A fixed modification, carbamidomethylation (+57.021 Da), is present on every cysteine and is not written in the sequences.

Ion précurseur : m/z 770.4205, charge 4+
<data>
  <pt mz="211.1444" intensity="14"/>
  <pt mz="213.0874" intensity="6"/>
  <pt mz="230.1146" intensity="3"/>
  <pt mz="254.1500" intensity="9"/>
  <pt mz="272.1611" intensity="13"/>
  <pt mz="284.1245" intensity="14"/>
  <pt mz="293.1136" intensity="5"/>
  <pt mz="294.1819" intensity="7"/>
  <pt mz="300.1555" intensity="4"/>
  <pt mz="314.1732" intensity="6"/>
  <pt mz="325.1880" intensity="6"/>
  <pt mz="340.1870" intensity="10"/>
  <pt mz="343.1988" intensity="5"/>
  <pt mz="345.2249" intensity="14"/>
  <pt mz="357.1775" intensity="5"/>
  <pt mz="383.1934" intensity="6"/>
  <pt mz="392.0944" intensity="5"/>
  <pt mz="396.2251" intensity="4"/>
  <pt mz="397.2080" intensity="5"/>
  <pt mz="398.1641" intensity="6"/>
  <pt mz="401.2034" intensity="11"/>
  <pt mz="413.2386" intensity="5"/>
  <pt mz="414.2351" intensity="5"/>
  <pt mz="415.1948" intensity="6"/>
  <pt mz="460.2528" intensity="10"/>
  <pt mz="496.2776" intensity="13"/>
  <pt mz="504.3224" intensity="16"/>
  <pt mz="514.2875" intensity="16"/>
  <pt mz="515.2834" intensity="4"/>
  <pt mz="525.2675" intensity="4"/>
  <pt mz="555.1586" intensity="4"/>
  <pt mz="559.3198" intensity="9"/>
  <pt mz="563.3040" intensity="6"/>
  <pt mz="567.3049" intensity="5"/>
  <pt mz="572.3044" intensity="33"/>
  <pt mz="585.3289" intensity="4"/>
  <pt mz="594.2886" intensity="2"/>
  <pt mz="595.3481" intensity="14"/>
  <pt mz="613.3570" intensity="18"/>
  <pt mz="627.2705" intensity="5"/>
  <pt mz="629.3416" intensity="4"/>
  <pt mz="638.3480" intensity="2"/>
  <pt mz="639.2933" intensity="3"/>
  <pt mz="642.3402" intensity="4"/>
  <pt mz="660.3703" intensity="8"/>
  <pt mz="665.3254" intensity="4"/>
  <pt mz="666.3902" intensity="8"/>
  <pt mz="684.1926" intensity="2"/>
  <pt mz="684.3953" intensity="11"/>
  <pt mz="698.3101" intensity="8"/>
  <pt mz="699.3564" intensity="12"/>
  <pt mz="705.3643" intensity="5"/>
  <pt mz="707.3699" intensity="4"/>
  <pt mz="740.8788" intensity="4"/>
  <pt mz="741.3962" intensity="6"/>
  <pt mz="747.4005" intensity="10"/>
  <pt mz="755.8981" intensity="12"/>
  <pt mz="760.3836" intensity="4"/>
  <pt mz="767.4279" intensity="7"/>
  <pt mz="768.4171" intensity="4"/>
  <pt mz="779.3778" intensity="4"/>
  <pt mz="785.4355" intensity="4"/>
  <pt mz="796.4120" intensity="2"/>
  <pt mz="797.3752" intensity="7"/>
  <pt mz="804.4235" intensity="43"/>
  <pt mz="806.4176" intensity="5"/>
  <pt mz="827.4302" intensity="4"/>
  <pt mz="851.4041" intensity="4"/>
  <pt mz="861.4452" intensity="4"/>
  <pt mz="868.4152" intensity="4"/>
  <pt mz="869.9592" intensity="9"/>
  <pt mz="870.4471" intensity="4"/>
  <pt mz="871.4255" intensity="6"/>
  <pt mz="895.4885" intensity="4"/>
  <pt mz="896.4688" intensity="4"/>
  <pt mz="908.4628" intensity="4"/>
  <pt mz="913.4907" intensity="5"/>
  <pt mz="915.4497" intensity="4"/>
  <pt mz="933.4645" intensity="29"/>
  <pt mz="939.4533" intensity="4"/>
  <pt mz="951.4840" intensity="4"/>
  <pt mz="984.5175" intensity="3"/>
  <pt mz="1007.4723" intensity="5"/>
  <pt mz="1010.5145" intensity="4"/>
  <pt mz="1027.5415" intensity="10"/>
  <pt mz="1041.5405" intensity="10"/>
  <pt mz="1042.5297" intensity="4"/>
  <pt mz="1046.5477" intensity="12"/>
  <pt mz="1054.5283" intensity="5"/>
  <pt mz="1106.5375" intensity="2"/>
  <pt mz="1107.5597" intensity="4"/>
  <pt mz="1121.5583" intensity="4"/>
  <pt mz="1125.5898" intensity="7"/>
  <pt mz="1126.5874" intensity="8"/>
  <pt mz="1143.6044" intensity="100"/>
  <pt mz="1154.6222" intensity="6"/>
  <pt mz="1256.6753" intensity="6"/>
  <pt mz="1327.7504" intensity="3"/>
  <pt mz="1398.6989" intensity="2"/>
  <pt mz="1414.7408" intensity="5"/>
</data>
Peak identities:
345.2249,y3
460.2528,y4
559.3198,y5
660.3703,y6
747.4005,y7
804.4235,y8
933.4645,y9
1046.5477,y10
1143.6044,y11
572.3044,y11 2+
1256.6753,y12
272.1611,b3
401.2034,b4
514.2875,b5
613.3570,b6
684.3953,b7
785.4355,b8
1027.5415,b10
915.4497,y9-H2O
1125.5898,y11-H2O
563.3040,y11-H2O 2+
254.1500,b3-H2O
383.1934,b4-H2O
496.2776,b5-H2O
595.3481,b6-H2O
767.4279,b8-H2O
895.4885,b9-H2O
896.4688,b9-NH3
1010.5145,b10-NH3
1107.5597,b11-NH3
211.1444,int. LP
230.1146,int. TQ
284.1245,int. PAD
300.1555,int. VAE
314.1732,int. AEL
340.1870,int. PLE
343.1988,int. AALS
357.1775,int. ADVA
397.2080,int. PLEG
398.1641,int. NPAD
413.2386,int. VAEL
415.1948,int. ATQN
525.2675,int. PADVAA
1126.5874,y11-H2O M+1
Top candidate: TVAELVATQNPADVAALSALPLEGSTVDAVR
Conf.: almost certain
Modified residues: none
Error: +9.2 ppm
Share of listed intensity explained: 65%
Bond coverage: 17 of 30
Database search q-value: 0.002
Neutral mass: 3077.653 Da

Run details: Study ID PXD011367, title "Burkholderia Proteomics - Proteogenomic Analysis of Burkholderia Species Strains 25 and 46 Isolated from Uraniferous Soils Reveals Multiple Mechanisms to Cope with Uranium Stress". Organism: Burkholderia sp. H5.7(2011). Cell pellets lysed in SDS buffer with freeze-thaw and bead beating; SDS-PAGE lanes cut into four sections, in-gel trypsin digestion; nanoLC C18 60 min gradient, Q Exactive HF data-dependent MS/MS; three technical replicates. Conditions of this sample: strain: SRS-46; genome: SAMN08567954; material: cells; treatment: untreated (no uranium); dose: 0 µM uranium; time: 1 day; medium: 4 M medium with 0.04% yeast extract. Protein cleavage by trypsin.